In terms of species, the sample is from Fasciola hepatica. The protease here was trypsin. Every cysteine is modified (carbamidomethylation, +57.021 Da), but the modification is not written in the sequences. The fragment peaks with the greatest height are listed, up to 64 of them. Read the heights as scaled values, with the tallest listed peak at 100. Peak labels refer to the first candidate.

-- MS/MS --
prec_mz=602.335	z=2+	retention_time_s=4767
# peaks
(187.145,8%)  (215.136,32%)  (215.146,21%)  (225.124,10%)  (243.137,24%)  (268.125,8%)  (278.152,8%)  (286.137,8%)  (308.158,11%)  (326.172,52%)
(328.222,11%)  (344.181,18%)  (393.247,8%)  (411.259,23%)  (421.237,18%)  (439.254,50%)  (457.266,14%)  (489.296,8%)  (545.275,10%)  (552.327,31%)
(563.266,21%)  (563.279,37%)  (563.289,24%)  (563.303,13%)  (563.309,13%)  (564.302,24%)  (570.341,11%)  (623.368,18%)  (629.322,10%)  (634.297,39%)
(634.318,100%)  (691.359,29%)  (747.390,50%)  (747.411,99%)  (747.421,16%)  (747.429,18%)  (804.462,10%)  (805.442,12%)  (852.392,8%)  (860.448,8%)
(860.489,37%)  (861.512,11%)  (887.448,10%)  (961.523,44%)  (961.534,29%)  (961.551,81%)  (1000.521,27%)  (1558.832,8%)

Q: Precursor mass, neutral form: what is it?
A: Taking the proton mass 1.00728 off the m/z and then multiplying by 2 gives 1202.655 Da.

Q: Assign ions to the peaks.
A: 634.318 = y6 | 747.411 = y7 | 326.172 = b3-H2O | 439.254 = b4-H2O | 860.489 = y8 | 215.136 = a2 | 961.534 = y9 | 243.137 = b2 | 563.289 = y5 | 623.368 = b6-H2O | 344.181 = b3 | 457.266 = b4 | 328.222 = int ITI | 570.341 = b5 | 545.275 = y5-H2O | 225.124 = b2-H2O | 286.137 = int PST | 278.152 = y2

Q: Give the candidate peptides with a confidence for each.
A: EITILAPSTMK
Match probability: 99%

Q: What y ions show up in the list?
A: y2, y5, y6, y7, y8 and y9.

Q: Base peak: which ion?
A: Assignment for m/z 634.318: y6, i.e. the last 6 residues (APSTMK), charge 1+.